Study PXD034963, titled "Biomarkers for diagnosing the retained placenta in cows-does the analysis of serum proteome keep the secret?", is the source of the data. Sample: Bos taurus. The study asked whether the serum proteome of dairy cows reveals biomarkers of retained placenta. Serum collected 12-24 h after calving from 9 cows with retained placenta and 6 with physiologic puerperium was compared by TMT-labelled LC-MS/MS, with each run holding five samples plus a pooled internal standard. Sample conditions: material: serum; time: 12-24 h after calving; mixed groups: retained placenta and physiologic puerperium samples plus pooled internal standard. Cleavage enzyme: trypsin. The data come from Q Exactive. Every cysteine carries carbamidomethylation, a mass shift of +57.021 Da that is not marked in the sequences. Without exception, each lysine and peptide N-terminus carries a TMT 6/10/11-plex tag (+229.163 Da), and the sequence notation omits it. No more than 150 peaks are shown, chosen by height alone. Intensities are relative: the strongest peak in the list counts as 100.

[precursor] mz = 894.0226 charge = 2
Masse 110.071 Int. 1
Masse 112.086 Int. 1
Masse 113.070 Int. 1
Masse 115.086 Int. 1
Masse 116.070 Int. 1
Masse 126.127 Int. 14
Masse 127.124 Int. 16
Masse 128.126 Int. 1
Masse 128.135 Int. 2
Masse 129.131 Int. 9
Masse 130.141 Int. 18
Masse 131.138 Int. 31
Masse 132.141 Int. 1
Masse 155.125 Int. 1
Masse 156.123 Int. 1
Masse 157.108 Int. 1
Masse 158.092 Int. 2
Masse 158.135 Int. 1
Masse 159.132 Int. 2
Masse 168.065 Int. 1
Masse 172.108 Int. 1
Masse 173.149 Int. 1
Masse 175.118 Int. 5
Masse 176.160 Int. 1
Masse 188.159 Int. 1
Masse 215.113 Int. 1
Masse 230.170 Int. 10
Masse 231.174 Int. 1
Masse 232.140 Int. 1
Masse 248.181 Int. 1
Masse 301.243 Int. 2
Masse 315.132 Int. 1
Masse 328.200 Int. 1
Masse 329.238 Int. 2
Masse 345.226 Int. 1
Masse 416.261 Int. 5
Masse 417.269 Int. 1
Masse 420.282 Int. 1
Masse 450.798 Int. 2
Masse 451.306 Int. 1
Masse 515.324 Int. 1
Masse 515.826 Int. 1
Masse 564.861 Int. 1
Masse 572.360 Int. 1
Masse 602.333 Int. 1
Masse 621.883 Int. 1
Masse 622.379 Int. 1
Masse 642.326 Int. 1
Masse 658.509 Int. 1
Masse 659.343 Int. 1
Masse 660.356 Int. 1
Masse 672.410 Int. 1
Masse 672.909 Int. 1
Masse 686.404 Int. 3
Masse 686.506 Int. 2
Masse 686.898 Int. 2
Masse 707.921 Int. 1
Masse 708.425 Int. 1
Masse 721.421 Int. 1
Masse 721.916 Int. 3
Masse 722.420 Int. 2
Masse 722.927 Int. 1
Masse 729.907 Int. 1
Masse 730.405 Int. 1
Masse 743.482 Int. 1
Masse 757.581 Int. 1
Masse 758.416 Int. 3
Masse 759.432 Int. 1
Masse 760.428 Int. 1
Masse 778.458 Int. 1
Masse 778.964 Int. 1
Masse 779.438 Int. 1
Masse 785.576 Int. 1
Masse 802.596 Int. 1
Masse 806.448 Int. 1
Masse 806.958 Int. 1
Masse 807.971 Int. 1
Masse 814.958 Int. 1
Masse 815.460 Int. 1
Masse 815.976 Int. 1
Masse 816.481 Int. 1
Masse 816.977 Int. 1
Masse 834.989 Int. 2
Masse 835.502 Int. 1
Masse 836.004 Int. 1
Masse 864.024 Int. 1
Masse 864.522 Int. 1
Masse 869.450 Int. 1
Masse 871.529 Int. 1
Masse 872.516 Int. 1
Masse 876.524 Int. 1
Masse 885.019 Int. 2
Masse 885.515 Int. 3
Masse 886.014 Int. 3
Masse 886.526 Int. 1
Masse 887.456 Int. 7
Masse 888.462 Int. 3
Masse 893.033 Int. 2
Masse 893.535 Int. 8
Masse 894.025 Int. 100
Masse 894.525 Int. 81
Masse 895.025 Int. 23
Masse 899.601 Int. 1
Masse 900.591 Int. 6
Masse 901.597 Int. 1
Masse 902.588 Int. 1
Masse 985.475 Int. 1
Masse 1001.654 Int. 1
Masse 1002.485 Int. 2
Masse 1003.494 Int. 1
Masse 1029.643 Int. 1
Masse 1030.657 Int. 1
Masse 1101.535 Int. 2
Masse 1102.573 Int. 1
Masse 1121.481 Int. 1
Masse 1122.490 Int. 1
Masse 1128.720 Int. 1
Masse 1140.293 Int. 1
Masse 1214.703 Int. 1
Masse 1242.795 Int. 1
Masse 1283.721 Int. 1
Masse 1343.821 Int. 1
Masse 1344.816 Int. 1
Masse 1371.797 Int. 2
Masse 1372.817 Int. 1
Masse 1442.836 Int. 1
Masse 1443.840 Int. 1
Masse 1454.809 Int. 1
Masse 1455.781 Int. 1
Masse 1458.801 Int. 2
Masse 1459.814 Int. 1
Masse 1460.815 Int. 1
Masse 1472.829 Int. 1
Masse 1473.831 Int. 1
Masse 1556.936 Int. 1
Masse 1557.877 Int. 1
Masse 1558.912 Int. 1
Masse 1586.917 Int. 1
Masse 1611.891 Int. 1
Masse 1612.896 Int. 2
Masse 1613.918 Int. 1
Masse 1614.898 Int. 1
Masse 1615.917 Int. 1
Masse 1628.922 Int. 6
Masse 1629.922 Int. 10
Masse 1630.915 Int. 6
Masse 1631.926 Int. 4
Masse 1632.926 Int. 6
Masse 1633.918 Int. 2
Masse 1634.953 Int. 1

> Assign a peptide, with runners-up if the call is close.
VKVDEVGGEALGR
Conf.: high, 99%

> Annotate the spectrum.
112.086 imm(R-NH3) | 126.127 tag reporter | 127.124 tag reporter | 128.126 tag reporter | 128.135 tag reporter | 129.131 tag reporter | 130.141 tag reporter | 131.138 tag reporter | 132.141 tag reporter isotope | 157.108 y1-H2O | 158.092 y1-NH3 | 175.118 y1 | 215.113 y2-NH3 | 230.170 whole tag | 231.174 whole tag isotope | 232.140 y2 | 301.243 a1 | 315.132 int. GGEA | 328.200 y3-NH3 | 329.238 b1 | 345.226 y3 | 416.261 y4 | 564.861 b6^2+ | 572.360 int. KVD | 602.333 y6 | 621.883 b8^2+ | 642.326 y7-NH3 | 658.509 a2 | 659.343 y7 | 686.404 b9^2+ | 686.506 b2 | 721.916 b10^2+ | 722.420 b10^2+ isotope | 722.927 b10^2+ 2nd isotope | 729.907 y12^2+ | 730.405 y12^2+ isotope | 757.581 a3 | 758.416 y8 | 778.458 b11^2+ | 778.964 b11^2+ isotope | 785.576 b3 | 806.958 b12^2+ | 869.450 y9-H2O | 885.019 precursor-H2O^2+ | 885.515 precursor-NH3^2+ | 886.014 precursor-NH3^2+ isotope | 887.456 y9 | 888.462 y9 isotope | 894.025 precursor^2+ | 894.525 precursor^2+ isotope | 895.025 precursor^2+ 2nd isotope | 900.591 b4 | 901.597 b4 isotope | 985.475 y10-NH3 | 1002.485 y10 | 1003.494 y10 isotope | 1029.643 b5 | 1101.535 y11 | 1128.720 b6 | 1371.797 b9 | 1442.836 b10 | 1443.840 b10 isotope | 1458.801 y12 | 1459.814 y12 isotope | 1460.815 y12 2nd isotope

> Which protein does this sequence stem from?
Hemoglobin fetal subunit beta (P02081), residues 17 to 29; number of other genes with the same peptide: 2.

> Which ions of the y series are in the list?
y1, y2, y3, y4, y6, y7, y8, y9, y10, y11 and y12.